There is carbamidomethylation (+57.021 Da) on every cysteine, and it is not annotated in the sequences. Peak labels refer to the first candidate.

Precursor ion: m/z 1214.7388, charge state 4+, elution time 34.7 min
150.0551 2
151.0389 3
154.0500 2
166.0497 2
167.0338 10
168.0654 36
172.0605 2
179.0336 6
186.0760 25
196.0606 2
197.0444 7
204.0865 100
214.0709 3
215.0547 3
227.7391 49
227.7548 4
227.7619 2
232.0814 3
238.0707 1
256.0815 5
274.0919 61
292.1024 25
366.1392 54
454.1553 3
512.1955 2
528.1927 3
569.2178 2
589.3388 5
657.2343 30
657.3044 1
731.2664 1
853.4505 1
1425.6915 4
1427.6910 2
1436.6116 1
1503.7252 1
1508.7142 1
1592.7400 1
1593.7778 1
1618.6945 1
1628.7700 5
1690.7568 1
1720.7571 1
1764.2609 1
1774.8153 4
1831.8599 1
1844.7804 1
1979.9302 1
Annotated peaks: none made
Interpretation: unknown

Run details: The enzyme used for digestion was trypsin. Fragmented using HCD.